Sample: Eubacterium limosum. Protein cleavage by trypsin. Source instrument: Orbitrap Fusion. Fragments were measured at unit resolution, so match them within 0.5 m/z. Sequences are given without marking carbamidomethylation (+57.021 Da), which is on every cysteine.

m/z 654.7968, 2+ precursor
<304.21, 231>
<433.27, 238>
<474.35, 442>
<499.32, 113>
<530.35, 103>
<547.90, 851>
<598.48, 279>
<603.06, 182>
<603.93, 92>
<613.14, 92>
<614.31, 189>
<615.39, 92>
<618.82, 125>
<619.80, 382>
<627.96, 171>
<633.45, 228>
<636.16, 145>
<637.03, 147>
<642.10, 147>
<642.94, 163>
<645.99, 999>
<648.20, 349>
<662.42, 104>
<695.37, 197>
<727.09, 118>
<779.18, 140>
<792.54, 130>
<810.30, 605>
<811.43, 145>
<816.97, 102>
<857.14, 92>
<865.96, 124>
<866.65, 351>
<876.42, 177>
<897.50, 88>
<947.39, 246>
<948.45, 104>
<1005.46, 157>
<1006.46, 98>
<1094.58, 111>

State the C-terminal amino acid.
Residue: arginine (R).

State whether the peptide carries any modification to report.
No modification to report.

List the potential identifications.
LTFHDFDEER
Confidence: almost certain

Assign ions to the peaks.
304.21: y2 | 433.27: y3 | 695.37: y5 | 810.30: y6 | 947.39: y7 | 474.35: y7++ | 1094.58: y8 | 547.90: y8++ | 598.48: y9++ | 499.32: b4 | 614.31: b5 | 876.42: b7 | 1005.46: b8 | 645.99: p-H2O++ | 615.39: b5 isotope | 811.43: y6 isotope | 948.45: y7 isotope | 1006.46: b8 isotope

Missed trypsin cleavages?
No, none.